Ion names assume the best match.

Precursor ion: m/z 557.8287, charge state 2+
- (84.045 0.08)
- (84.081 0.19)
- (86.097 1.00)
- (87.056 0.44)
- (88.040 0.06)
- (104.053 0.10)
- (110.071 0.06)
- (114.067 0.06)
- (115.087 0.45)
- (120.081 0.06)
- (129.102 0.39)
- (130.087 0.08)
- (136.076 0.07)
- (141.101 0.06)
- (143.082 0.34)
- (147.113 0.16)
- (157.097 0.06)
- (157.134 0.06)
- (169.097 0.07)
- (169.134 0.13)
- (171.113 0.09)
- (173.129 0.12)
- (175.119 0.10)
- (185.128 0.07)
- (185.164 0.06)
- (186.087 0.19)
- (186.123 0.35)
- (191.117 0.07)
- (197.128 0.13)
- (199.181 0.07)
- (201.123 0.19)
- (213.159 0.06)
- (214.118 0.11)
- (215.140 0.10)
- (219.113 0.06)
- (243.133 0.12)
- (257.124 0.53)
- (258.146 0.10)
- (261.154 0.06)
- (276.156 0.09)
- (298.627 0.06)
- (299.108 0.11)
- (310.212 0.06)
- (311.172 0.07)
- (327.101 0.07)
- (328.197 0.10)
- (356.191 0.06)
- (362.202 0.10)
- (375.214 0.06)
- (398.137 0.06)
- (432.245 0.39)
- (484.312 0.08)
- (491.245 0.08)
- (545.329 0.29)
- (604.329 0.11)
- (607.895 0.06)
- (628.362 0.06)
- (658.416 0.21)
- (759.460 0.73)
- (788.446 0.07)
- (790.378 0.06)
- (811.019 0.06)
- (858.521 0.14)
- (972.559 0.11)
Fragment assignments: 84.05 (imm. E-H2O) | 84.08 (imm. K-NH3) | 86.10 (imm. L/I) | 87.06 (imm. N) | 115.09 (a2) | 129.10 (y1-H2O) | 130.09 (y1-NH3) | 143.08 (b2) | 147.11 (y1) | 157.10 (internal-GV) | 171.11 (internal-IG) | 173.13 (internal-VT-CO) | 186.09 (internal-AN) | 186.12 (internal-NV-CO) | 197.13 (internal-TL-H2O) | 201.12 (internal-VT) | 214.12 (internal-NV) | 215.14 (internal-TL) | 257.12 (b3) | 258.15 (y2-H2O) | 276.16 (y2) | 328.20 (a4) | 356.19 (b4) | 432.25 (y4) | 545.33 (y5) | 658.42 (y6) | 759.46 (y7) | 858.52 (y8)
Likeliest peptide: AANVTLIGVEK [0.99]
PTMs: none | Bonds covered: 8 of 10 | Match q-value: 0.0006

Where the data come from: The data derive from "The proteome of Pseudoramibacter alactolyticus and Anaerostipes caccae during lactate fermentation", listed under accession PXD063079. Species in the dataset: Anaerostipes caccae and Pseudoramibacter alactolyticus. Experimental condition: material: cells; time: mid-exponential phase. Proteolytic enzyme: trypsin. Precursors were fragmented using HCD; instrument: Q Exactive.